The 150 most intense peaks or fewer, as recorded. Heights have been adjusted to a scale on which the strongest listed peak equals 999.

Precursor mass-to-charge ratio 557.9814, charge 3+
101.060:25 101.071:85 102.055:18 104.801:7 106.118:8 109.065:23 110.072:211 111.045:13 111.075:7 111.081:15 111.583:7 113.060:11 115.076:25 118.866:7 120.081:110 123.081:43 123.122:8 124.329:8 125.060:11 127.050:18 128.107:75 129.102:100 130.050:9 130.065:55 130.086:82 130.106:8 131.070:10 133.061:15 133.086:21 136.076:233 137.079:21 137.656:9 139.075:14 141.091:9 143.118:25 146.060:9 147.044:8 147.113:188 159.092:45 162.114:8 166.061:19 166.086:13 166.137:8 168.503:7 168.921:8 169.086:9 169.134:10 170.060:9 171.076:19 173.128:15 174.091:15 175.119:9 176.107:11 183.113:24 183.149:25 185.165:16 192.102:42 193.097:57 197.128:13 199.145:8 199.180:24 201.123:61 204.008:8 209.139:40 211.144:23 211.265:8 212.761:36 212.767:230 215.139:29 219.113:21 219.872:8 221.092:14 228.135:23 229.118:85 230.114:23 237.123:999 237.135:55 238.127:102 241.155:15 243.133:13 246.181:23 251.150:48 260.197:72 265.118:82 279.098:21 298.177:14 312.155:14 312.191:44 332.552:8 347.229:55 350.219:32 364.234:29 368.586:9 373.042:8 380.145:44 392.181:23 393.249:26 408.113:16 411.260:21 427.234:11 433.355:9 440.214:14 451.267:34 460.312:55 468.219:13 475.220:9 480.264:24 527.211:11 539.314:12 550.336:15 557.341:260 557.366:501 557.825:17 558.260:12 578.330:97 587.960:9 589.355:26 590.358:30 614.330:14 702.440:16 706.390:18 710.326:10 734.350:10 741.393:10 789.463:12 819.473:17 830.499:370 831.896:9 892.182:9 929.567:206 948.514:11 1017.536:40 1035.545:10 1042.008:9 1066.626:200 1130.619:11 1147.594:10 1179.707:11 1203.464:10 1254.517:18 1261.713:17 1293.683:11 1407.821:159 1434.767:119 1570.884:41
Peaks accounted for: 147.11 -> y1+ | 260.20 -> y2+ | 460.31 -> y4+ | 589.36 -> y5+ | 702.44 -> y6+ | 830.50 -> y8+ | 929.57 -> y9+ | 1066.63 -> y10+ | 1179.71 -> y11+ | 590.36 -> y11++ | 1407.82 -> y13+ | 1570.88 -> y14+ | 265.12 -> b2+ | 380.15 -> b3+ | 129.10 -> y1-H2O+ | 130.09 -> y1-NH3+ | 475.22 -> b4-H2O+ | 237.12 -> a2+ | 173.13 -> int. SL-CO | 183.11 -> int. SL-H2O | 201.12 -> int. SL | 209.14 -> int. HV-CO | 215.14 -> int. IE-CO | 228.14 -> int. VGA | 229.12 -> int. DL | 237.14 -> int. HV | 243.13 -> int. IE | 251.15 -> int. IH | 279.10 -> int. YD | 350.22 -> int. IHV | 364.23 -> int. LIH | 392.18 -> int. YDL | 102.06 -> imm E | 110.07 -> imm H | 136.08 -> imm Y | 111.08 -> imm H M+1 | 137.08 -> imm Y M+1 | 238.13 -> a2+ M+1
Suggested sequence: TYDLIHVGAIESLIK
Confidence in the match: 0.99
Other possibilities: nothing close
PTMs: none | Chemical formula: C77H126N18O23 | Theoretical neutral mass: 1670.9243 Da | Share of listed intensity explained: 55% | Cleavages seen: 12 of 14 | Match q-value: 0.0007 | Precursor neutral mass: 1670.922 Da | Residues whose order the peaks leave open: G8-A9, S12-L13

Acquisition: Species sampled: Nicotiana benthamiana. Recorded for this sample: material: leaf; extract: streptavidin-enriched biotinylated proteins; treatment: biotin labelling; method: Q Exactive HF, top7; pooled peak list. Digestion of the proteins employed trypsin. Fragment peaks have been charge-reduced to 1+ wherever their charge could be determined.